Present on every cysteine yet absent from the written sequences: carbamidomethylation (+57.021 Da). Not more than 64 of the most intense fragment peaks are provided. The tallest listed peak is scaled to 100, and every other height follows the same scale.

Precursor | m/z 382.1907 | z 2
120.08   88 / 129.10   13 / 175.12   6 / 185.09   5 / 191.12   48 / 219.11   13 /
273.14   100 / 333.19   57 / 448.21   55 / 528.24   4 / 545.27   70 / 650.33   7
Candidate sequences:
1. FAPDASR: probable, 95%
Formula: C33H50N10O11; Calculated mass: 762.3661 Da; Precursor mass error: +1.0 ppm; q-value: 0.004
Fragment assignments:
| m/z | ion |
|---|---|
| 175.12 | y_1 |
| 333.19 | y_3 |
| 448.21 | y_4 |
| 545.27 | y_5 |
| 273.14 | y_5 2+ |
| 219.11 | b_2 |
| 528.24 | y_5-NH3 |
| 191.12 | a_2 |
| 120.08 | imm. F |

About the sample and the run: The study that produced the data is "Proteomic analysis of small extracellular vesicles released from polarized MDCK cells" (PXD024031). Source species: Canis lupus familiaris. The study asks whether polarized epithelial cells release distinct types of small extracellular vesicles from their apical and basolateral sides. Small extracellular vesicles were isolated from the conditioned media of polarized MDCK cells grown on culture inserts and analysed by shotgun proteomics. Experimental condition: strain: MDCK; material: small extracellular vesicles (100,000 g pellet) from conditioned medium; medium: culture medium without fetal bovine serum. Protein cleavage by trypsin. Source instrument: Q Exactive.